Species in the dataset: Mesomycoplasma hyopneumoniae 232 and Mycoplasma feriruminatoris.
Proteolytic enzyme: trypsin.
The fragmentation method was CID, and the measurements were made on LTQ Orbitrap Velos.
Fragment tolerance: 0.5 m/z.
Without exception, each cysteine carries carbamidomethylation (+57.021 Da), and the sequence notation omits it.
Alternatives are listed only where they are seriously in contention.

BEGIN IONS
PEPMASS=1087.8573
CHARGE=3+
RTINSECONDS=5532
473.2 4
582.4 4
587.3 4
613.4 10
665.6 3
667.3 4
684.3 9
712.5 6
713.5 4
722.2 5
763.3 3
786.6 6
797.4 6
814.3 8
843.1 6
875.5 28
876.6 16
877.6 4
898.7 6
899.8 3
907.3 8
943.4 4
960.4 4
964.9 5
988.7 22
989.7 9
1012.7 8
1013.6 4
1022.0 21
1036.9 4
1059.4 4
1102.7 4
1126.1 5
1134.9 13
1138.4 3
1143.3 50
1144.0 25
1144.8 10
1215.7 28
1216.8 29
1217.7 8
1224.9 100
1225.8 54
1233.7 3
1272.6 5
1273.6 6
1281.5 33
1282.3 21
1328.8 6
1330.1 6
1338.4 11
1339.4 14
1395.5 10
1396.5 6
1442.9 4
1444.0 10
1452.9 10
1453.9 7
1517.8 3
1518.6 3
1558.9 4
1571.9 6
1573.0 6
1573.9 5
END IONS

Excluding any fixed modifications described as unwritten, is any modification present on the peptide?
No, there is none to report.

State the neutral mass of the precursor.
3260.550 Da, calculated as (m/z − 1.00728) × 3.

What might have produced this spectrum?
* LDEDNNLYNENDQIENINLLYVHSIEK (99%)

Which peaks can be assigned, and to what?
473.2 → b(4)+
587.3 → b(5)+
613.4 → y(5)+
684.3 → b(6)-NH3+
712.5 → y(6)+
786.6 → y(13)++
797.4 → b(7)-NH3+
814.3 → b(7)+
843.1 → y(14)++
875.5 → y(7)+
876.6 → y(7)+ 13C
960.4 → b(8)-NH3+
988.7 → y(8)+
989.7 → y(8)+ 13C
1012.7 → y(17)-H2O++
1143.3 → y(19)++
1215.7 → y(10)+
1224.9 → y(20)++
1281.5 → y(21)++
1328.8 → y(11)+
1338.4 → y(22)++
1395.5 → y(23)++
1442.9 → y(12)+
1444.0 → y(24)-H2O++
1452.9 → y(24)++
1571.9 → y(13)+
1573.0 → y(13)+ 13C

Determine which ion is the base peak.
The peak at m/z 1224.9 comes from y(20)++, that is, the last 20 residues (YNENDQIENINLLYVHSIEK), charge 2+.

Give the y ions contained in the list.
y5, y6, y7, y8, y10, y11, y12, y13, y14, y19, y20, y21, y22, y23 and y24.

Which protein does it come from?
Transcriptional regulator (mhp101, Q601V0, Mesomycoplasma hyopneumoniae), residues 74 to 100.

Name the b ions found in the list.
b4, b5 and b7.